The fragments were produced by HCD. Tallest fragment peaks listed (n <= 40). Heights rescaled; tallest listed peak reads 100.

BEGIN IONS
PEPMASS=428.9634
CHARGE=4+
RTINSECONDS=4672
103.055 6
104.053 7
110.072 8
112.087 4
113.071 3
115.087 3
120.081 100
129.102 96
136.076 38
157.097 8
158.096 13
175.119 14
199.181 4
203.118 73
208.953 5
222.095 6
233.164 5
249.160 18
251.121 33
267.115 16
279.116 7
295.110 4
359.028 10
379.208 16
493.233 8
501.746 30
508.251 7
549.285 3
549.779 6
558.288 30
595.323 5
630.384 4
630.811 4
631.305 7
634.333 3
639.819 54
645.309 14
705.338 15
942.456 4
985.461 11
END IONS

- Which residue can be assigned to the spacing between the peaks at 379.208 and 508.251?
  The interval measures 129.043 and matches glutamate (E), residue mass 129.043.

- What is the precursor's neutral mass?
  1711.824 Da, i.e. (m/z − 1.00728) × 4.

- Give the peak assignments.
  175.119 y1, 379.208 y3, 508.251 y4, 645.309 y5, 501.746 y8++, 558.288 y9++, 639.819 y10++, 705.338 y11++, 157.097 b2, 985.461 y8-NH3, 493.233 y8-NH3++, 549.285 y9-H2O++, 549.779 y9-NH3++, 630.811 y10-H2O++, 631.305 y10-NH3++, 129.102 a2, 251.121 FM-CO internal, 267.115 MY-CO internal, 279.116 FM internal, 295.110 MY internal, 104.053 immonium M, 110.072 immonium H, 112.087 immonium R-NH3, 120.081 immonium F, 136.076 immonium Y

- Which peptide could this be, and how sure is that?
  1. GVFMYISNRHEFGR: 0.99

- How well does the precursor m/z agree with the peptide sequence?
  That is an error of -0.5 ppm, since the calculated m/z is 428.9636.

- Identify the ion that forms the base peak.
  The ion at m/z 120.081 is immonium F, corresponding to the immonium ion of phenylalanine.